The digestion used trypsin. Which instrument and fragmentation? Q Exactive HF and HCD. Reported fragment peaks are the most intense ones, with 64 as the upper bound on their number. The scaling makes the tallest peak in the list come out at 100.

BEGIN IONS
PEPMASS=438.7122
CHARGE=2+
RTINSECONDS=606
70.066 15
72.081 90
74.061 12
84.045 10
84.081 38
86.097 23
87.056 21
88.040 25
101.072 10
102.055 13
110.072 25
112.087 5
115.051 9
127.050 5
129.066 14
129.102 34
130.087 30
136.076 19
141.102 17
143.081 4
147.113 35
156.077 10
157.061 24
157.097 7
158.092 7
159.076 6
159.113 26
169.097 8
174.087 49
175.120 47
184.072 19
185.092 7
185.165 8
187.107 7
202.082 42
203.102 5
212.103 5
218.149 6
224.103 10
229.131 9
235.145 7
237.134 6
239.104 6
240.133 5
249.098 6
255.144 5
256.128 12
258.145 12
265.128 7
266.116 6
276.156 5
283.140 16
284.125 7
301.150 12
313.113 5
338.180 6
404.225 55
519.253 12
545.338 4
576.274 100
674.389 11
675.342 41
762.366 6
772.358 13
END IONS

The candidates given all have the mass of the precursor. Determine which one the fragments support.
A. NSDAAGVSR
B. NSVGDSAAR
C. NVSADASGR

Option: B; peptide: NSVGDSAAR.

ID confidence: 99%
Peaks accounted for:
* 72.081 = Imm-V
* 87.056 = a1
* 88.040 = Imm-D
* 112.087 = Imm-R-NH3
* 129.102 = VG-CO internal
* 143.081 = AA internal
* 157.097 = VG internal
* 158.092 = y1-NH3
* 159.076 = SA internal
* 159.113 = SV-CO internal
* 169.097 = SV-H2O internal
* 174.087 = a2
* 175.120 = y1
* 184.072 = b2-H2O
* 187.107 = SV internal
* 202.082 = b2
* 229.131 = y2-NH3
* 283.140 = b3-H2O
* 284.125 = b3-NH3
* 301.150 = b3
* 404.225 = y4
* 519.253 = y5
* 576.274 = y6
* 675.342 = y7